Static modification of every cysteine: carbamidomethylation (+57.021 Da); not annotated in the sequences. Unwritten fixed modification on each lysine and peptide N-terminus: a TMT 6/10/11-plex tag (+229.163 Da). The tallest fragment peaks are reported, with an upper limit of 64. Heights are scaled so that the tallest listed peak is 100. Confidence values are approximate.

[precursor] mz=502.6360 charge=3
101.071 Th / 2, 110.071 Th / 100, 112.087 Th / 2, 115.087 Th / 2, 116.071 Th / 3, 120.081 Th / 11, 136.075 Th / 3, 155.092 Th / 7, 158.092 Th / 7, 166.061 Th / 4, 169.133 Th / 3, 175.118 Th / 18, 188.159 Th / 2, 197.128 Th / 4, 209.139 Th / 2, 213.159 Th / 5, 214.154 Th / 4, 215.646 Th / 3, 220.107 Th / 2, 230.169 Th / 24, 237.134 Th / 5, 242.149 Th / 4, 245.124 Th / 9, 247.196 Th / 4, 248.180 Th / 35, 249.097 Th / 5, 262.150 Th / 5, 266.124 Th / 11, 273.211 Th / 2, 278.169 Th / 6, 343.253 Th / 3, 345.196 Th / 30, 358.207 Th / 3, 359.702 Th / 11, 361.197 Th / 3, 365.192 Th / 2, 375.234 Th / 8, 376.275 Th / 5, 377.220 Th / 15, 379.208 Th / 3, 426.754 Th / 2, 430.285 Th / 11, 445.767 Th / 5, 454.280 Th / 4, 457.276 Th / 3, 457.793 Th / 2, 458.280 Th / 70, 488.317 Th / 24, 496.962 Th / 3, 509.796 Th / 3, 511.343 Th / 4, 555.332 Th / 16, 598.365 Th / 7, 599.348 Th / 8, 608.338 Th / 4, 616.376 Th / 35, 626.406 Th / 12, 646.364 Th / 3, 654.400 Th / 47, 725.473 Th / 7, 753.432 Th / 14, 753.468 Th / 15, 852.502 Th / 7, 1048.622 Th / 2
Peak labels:
175.12: y1 +R
262.15: y2 +S
375.23: y3 +L
488.32: y4 +L
616.38: y5 +Q
753.43: y6 +H
377.22: y6²⁺
852.50: y7 +V
426.75: y7²⁺
1048.62: y9 +PV
345.20: b1 +D
458.28: b2 +I
555.33: b3 +P
654.40: b4 +V
753.47: b5 +V
445.77: b6²⁺ +H
509.80: b7²⁺ +Q
158.09: y1-NH3
245.12: y2-NH3
358.21: y3-NH3
598.37: y5-H2O
599.35: y5-NH3
430.29: a2
626.41: a4
725.47: a5
496.96: parent-NH3³⁺
169.13: internal-PV-CO
197.13: internal-PV
209.14: internal-VH-CO
214.15: internal-QL-CO
237.13: internal-VH
242.15: internal-QL
266.12: internal-HQ
365.19: internal-VHQ
379.21: internal-HQL
101.07: imm. Q
110.07: imm. H
112.09: imm. R-NH3
230.17: cleaved tag
Candidate: DIPVVHQLLSR - firm, 99%
PTMs: only the fixed ones
Elemental formula: C65[13C]4H117N18[15N]O18
Theoretical neutral mass: 1504.8929 Da
Intensity explained: 80%
Protein: Glycylpeptide N-tetradecanoyltransferase 1 (Nmt1, O70310)
Residues: 345-355
Taxon: Mus musculus
Measured neutral mass: 1504.886 Da
Residues whose order the peaks leave open: none

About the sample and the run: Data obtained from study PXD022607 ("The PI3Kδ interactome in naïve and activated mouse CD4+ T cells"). Taxonomy: Mus musculus. The proteins had been digested by trypsin. The instrument was Q Exactive Plus, and the fragmentation method was HCD.